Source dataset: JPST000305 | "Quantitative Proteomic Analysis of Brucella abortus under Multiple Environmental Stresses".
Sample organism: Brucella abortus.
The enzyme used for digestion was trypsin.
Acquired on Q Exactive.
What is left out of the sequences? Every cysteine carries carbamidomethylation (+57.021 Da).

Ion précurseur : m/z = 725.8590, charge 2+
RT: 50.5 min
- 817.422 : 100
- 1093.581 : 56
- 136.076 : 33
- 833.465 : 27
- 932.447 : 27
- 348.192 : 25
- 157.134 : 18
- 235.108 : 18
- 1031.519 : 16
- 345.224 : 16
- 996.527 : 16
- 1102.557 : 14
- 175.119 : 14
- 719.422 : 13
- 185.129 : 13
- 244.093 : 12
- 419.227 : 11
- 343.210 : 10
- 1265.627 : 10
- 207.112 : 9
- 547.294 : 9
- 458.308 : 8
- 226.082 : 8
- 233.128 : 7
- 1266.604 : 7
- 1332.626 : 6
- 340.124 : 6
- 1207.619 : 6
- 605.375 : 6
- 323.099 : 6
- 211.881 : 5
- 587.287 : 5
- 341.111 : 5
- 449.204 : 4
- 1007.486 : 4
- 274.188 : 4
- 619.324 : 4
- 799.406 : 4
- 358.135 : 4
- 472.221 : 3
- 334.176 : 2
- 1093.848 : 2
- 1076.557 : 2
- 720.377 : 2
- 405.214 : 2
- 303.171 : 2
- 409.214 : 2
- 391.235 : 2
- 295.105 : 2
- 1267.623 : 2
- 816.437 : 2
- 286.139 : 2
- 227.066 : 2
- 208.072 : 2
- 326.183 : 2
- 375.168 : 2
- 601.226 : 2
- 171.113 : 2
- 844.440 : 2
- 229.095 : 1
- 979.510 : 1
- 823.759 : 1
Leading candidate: ENNPYNNFIAVR
ID confidence: very high
Not ruled out: -
Chemical formula: C64H95N19O20
Calculated monoisotopic mass: 1449.7001 Da
Precursor mass error: +2.3 ppm
Cleavages seen: 10 of 11
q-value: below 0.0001
Organism: Brucella abortus
Stretches of unproven order: E1-N2
Fragment matches:
  175.119 y1+
  274.188 y2+
  345.224 y3+
  458.308 y4+
  605.375 y5+
  719.422 y6+
  833.465 y7+
  996.527 y8+
  1093.581 y9+
  547.294 y9++
  1207.619 y10+
  244.093 b2+
  358.135 b3+
  816.437 y7-NH3+
  979.510 y8-NH3+
  1076.557 y9-NH3+
  226.082 b2-H2O+
  227.066 b2-NH3+
  340.124 b3-H2O+
  341.111 b3-NH3+
  601.226 b5-NH3+
  171.113 int(AV)
  229.095 int(NN)
  375.168 int(NPY)
  136.076 immonium Y
Probably co-isolated: AIYAVDPTFEPAR, charge 2, m/z 725.37; its peaks: b2+ 185.129, y3+ 343.210, b3+ 348.192, b4+ 419.227, y5+ 619.324, y7+ 817.422, y8+ 932.447, y9+ 1031.519, y10+ 1102.557